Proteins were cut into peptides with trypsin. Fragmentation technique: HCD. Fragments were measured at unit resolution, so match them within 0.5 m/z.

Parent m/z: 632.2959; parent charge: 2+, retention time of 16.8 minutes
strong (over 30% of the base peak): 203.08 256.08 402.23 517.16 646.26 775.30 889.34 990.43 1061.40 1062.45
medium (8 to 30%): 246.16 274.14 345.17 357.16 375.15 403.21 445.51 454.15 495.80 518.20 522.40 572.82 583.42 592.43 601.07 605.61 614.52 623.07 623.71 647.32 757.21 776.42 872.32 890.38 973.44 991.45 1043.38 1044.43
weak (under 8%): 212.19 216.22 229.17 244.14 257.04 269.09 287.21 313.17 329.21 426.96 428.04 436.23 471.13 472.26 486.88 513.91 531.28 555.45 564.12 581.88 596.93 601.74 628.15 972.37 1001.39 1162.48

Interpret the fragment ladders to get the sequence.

Precursor: m/z 632.2959; charge: 2+; neutral mass: 1262.577 Da.

Starting from water plus a proton (19.018), the y series reads from the C-terminus:
y 345.17: +326.15 = perhaps Y + Y
y 402.23: +57.06 = G
y 517.16: +114.93 = D
y 646.26: +129.10 = E
y 775.30: +129.04 = E
y 889.34: +114.04 = N
y 990.43: +101.09 = T
y 1061.40: +70.97 = A
y 1162.48: +101.08 = T
Gap between the last y ion and the whole peptide (MH+): 101.10 = T

b series, N-terminal residue first, counted from a proton (1.007):
b2 203.08: +202.07 = tentatively A + M, or D + S, or T + T, order unknown
b3 274.14: +71.06 = A
b4 375.15: +101.01 = T

These steps get as far as TTATNEEDG{326.15}, leaving the gaps open.

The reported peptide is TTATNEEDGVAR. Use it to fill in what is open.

Gap 326.15 -> VAR (326.207)
Calculated mass 1262.574 Da; observed 1262.577 Da.

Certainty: near certain, 99%
Peak annotations: b2 = 203.08 | y2-NH3 = 229.17 | y2 or a3 = 246.16 | b3-H2O = 256.08 | b3 = 274.14 | y3 = 345.17 | b4-H2O = 357.16 | b4 = 375.15 | y4 = 402.23 | y4 13C = 403.21 | y8-H2O^2 = 436.23 | b5-H2O = 471.13 | y9^2 = 495.80 | y5 = 517.16 | y5 13C = 518.20 | y10-H2O^2 = 522.40 | y10^2 = 531.28 | y11-H2O^2 = 572.82 | y11^2 = 581.88 | parent-H2O^2 = 623.07 | y6 = 646.26 | y6 13C = 647.32 | y7-H2O = 757.21 | y7 = 775.30 | y7 13C = 776.42 | y8-NH3 = 872.32 | y8 = 889.34 | y8 13C = 890.38 | y9-H2O = 972.37 | y9-NH3 = 973.44 | y9 = 990.43 | y9 13C = 991.45 | b10-NH3 = 1001.39 | y10-H2O = 1043.38 | y10-NH3 = 1044.43 | y10 = 1061.40 | y10 13C = 1062.45 | y11 = 1162.48